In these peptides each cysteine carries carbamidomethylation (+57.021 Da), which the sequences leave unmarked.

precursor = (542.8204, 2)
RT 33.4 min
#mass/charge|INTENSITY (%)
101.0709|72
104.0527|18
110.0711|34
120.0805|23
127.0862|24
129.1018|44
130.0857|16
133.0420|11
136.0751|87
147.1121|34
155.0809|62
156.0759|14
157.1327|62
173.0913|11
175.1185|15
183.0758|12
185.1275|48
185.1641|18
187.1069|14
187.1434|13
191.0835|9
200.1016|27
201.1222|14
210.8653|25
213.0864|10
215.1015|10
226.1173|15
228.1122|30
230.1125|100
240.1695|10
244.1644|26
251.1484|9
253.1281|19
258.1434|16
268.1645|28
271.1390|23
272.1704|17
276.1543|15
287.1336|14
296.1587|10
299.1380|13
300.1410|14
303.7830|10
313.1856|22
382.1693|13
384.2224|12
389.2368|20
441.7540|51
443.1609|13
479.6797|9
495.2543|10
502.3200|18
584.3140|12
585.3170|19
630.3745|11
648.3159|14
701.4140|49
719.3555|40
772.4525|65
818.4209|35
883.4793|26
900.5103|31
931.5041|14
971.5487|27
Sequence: LAQAAQLLEK, almost certain
Calculated monoisotopic mass: 1083.6288 Da
Intensity explained: 42%
Protein match: Malate synthase (LOC116307235, A0A6P8J861)
Position in protein: 558-567
Stretches of unproven order: none
Fragment assignments:
147.1121  y1+
276.1543  y2+
389.2368  y3+
502.3200  y4+
630.3745  y5+
701.4140  y6+
772.4525  y7+
900.5103  y8+
971.5487  y9+
185.1275  b2+
313.1856  b3+
384.2224  b4+
129.1018  y1-H2O+
130.0857  y1-NH3+
258.1434  y2-H2O+
883.4793  y8-NH3+
441.7540  y8-H2O++
296.1587  b3-NH3+
157.1327  a2+
271.1390  int AQA
101.0709  imm. Q

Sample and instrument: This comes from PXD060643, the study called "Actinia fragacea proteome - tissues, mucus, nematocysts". Taxon: Actinia fragacea. The protease here was trypsin. Fragmentation: HCD; instrument: Q Exactive HF.